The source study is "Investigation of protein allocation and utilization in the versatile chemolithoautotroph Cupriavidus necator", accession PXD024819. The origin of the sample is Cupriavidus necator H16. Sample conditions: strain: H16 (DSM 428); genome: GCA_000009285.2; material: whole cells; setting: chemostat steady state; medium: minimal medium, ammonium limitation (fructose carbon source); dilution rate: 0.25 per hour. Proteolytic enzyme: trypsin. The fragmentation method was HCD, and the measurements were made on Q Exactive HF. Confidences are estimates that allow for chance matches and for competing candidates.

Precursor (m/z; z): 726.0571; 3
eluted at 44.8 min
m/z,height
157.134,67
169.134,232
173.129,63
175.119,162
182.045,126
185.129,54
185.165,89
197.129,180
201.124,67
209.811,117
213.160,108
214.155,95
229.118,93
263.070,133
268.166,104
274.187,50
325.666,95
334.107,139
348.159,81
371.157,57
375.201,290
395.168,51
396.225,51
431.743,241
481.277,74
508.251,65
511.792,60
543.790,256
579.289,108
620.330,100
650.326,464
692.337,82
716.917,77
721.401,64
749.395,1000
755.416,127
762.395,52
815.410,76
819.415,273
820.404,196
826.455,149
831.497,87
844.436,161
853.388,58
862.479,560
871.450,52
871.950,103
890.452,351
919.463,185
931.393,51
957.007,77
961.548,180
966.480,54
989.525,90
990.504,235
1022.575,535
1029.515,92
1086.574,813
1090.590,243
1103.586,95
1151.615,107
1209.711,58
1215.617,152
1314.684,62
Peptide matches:
#1 HAGEIAAVIVEPVAGNM(ox)NLVR | confident, 99%
Modified residues: oxidation on M17
Formula: C94H158N28O29S
Mass error: +1.1 ppm
Intensity explained: 74%
Bonds covered: 14 of 20
Source protein: Glutamate-1-semialdehyde 2,1-aminomutase (hemL, Q0KDN9)
Residues: 199-219
Observed mass: 2175.149 Da
What each peak is:
| m/z | ion |
|---|---|
| 157.134 | IA-CO internal |
| 169.134 | PV-CO internal |
| 175.119 | y(1) |
| 185.129 | IA internal |
| 185.165 | VI-CO internal |
| 197.129 | PV internal |
| 201.124 | VE-CO internal |
| 213.160 | VI internal |
| 229.118 | VE internal |
| 268.166 | PVA internal |
| 274.187 | y(2) |
| 325.666 | b(7)++ |
| 375.201 | b(8)++ |
| 395.168 | b(4) |
| 431.743 | b(9)++ |
| 481.277 | b(10)++ |
| 508.251 | b(5) |
| 511.792 | y(10)-CH4SO++ |
| 543.790 | y(10)++ |
| 579.289 | b(6) |
| 650.326 | b(7) |
| 721.401 | a(8) |
| 749.395 | b(8) |
| 755.416 | y(14)-NH3++ |
| 762.395 | y(6) |
| 819.415 | y(7) |
| 826.455 | y(8)-CH4SO |
| 862.479 | b(9) |
| 890.452 | y(8) |
| 961.548 | b(10) |
| 989.525 | y(9) |
| 1022.575 | y(10)-CH4SO |
| 1086.574 | y(10) |
| 1090.590 | b(11) |
| 1151.615 | y(11)-CH4SO |
| 1215.617 | y(11) |
| 1314.684 | y(12) |